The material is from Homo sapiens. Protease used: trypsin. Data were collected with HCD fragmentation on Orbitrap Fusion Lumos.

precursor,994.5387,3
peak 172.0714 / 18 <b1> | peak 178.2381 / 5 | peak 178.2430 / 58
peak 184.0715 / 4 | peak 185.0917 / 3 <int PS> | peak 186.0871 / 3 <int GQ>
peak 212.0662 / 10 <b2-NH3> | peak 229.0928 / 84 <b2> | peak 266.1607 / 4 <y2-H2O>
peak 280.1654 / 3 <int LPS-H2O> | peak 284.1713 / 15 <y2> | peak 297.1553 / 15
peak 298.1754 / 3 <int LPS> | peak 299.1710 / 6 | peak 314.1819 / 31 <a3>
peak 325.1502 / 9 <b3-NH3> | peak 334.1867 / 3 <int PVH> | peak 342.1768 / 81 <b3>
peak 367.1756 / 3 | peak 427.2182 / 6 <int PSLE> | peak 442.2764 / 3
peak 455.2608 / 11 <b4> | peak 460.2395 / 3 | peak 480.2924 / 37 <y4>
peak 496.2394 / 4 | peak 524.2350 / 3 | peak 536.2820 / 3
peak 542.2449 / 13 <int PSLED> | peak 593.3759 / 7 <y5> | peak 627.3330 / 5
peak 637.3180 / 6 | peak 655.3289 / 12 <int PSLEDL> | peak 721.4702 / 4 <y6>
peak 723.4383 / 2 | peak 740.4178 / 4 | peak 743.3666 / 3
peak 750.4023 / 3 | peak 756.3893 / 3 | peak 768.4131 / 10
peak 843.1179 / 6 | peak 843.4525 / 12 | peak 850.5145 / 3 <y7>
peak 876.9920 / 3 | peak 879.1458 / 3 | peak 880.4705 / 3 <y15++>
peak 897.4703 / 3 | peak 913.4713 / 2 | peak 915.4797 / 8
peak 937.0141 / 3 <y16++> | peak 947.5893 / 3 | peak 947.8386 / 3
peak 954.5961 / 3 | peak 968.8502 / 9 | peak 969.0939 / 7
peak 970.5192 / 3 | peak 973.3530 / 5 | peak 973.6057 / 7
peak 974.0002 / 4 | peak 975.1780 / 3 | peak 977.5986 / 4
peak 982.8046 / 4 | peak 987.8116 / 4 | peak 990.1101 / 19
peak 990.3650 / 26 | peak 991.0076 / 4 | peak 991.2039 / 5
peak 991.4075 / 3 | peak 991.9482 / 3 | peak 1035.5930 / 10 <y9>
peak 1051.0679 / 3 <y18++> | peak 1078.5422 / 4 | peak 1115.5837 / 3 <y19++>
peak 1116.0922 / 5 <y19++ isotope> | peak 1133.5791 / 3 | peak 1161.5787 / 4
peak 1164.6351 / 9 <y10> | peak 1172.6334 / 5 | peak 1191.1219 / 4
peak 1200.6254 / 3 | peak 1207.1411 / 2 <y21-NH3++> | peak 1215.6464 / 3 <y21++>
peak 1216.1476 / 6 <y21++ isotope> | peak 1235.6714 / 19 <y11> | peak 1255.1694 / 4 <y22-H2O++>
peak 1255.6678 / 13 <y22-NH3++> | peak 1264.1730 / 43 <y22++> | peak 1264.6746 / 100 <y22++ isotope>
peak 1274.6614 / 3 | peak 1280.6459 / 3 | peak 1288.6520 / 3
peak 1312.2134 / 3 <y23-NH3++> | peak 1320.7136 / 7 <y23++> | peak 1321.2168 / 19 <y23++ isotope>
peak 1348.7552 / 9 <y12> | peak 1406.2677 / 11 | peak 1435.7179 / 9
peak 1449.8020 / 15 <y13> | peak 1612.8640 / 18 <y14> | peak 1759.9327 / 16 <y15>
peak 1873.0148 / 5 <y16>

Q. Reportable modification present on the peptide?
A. Yes, this peptide carries carbamylation on the N-terminus.

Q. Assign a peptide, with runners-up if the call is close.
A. [Carbamyl]-QGLLPSLEDLLFYTIAEGQEKIPVHK, 90%

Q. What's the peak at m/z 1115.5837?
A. m/z: 1115.5837 | Ion: y19++ | Description: the last 19 residues (EDLLFYTIAEGQEKIPVHK), charge 2+

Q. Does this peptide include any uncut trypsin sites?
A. 1 found, after K21.